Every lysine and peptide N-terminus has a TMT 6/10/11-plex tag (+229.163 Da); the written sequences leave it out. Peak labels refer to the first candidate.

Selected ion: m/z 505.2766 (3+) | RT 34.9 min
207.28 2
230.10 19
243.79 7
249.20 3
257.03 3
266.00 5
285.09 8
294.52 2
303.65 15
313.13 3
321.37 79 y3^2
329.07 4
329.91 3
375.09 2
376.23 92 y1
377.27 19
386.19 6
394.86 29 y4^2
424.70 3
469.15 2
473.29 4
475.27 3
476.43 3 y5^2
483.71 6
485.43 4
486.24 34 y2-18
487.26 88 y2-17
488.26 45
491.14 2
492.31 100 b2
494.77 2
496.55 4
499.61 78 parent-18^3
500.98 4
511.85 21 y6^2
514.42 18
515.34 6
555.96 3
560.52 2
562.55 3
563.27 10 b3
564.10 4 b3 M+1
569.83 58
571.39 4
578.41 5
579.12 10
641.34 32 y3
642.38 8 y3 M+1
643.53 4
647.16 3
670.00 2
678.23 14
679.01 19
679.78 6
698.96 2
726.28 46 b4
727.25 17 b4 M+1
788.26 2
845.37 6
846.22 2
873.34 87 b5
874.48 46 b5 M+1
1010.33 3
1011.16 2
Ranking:
#1 FDAYFHQK [0.99]
Modified residues: only the fixed ones
Theoretical neutral mass: 1512.8131 Da
Mass error: -3.4 ppm
Bonds covered: 5 of 7
From protein: Choline kinase alpha (CHKA, P35790)
Position in protein: 445-452
Precursor neutral mass: 1512.808 Da
Stretches of unproven order: F1-D2, H6-Q7

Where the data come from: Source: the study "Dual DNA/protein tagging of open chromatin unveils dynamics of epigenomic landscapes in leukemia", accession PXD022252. The biological material was derived from Homo sapiens. The sample: material: nuclear lysate; extract: streptavidin enrichment of biotin-tagged chromatin proteins. The sample was digested using trypsin. The instrument in this experiment was LTQ Orbitrap; ions were fragmented by CID. Expect fragment mass errors of up to 0.5 m/z.